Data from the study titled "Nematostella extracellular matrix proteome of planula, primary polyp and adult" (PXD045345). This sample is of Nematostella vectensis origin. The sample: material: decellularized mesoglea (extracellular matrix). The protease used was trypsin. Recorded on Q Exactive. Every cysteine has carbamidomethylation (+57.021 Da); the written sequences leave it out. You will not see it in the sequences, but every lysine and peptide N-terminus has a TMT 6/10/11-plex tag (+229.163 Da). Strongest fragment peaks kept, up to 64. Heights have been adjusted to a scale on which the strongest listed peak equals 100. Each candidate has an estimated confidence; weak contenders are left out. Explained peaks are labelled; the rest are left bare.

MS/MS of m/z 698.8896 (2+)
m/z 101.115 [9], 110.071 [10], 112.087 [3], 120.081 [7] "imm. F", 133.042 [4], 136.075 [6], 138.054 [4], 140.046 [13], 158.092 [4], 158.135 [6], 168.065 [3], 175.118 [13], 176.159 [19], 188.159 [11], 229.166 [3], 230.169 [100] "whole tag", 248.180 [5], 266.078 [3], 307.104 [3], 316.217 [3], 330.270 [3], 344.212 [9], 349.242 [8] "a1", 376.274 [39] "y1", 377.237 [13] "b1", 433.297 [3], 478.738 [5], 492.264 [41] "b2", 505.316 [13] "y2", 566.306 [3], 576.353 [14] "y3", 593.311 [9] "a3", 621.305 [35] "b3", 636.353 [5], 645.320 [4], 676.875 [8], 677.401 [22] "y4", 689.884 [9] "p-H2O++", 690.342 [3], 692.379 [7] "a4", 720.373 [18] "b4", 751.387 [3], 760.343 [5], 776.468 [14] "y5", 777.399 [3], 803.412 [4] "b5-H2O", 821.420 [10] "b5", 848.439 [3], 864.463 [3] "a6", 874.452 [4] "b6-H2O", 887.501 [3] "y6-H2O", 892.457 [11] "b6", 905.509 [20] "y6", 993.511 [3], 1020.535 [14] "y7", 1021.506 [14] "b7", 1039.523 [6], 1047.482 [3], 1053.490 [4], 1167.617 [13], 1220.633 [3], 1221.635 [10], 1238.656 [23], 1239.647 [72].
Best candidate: FDEVTAEK
Certainty: 0.99
Molecular formula: C57[13C]8H103N11[15N]2O20
Calculated mass: 1395.7651 Da
Backbone bonds with an ion: 7 of 7
Organism: Nematostella vectensis
Neutral mass: 1395.765 Da
Order not shown by the fragments: none